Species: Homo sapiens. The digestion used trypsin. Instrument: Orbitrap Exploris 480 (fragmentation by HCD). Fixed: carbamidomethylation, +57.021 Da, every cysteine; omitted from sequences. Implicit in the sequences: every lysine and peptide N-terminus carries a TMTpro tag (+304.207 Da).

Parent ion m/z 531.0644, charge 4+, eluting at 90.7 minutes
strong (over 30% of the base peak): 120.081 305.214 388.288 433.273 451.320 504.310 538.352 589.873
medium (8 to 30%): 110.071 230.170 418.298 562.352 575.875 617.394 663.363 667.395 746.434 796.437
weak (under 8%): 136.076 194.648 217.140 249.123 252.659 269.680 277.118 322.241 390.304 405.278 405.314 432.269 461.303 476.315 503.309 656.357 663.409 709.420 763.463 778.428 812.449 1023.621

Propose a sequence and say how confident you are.
QALEKFEESK
Certainty: high, 99%
Alternative assignments: none close

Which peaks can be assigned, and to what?
y1 at 451.320, y2 at 538.352, y2(2+) at 269.680, y3 at 667.395, y4 at 796.437, b1 at 433.273, b2 at 504.310, b3 at 617.394, b4 at 746.434, b5(2+) at 589.873, b6(2+) at 663.409, y4-H2O at 778.428, a1 at 405.278, a2 at 476.315, int(FE-CO) at 249.123, int(FE) at 277.118, int(EK) at 562.352, int(EKF) at 709.420, imm(F) at 120.081, whole tag at 305.214

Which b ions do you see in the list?
b1, b2, b3, b4, b5 and b6.

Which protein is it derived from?
Endophilin-A2 (SH3GL1, Q99961), residues 185 to 194.

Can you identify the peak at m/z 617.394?
The signal at m/z 617.394 corresponds to b3, namely the first 3 residues (QAL), charge 1+.

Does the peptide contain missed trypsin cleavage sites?
1 (after K5).